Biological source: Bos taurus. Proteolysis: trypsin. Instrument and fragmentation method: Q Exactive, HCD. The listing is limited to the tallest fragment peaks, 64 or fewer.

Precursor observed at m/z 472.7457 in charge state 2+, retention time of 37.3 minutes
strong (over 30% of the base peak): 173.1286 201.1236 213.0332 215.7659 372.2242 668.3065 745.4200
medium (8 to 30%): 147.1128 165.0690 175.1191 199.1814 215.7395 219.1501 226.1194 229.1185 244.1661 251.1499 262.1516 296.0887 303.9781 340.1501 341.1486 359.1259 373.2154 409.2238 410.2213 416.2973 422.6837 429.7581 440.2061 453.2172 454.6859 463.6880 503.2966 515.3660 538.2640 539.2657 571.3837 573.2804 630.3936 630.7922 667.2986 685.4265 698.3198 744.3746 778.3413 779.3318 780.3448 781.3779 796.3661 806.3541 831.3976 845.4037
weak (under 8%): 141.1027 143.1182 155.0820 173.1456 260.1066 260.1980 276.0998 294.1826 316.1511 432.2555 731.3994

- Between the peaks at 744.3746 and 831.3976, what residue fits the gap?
  Gap of 87.0230 observed, consistent with residue mass 87.0320 for serine (S).

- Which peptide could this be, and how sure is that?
  LSDAWPQK
Confidence in the match: very strong, 98%

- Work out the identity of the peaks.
  a2 (173.13); b2 (201.12); y3 (372.22); y1 (147.11); y7 (831.40); y6 (744.37); b3 (316.15)
Probable co-eluting peptide: SLDDVIKR, charge 2, m/z 473.27; its peaks: y1 (175.12); y3 (416.30); y4 (515.37); y5 (630.39); y6 (745.42)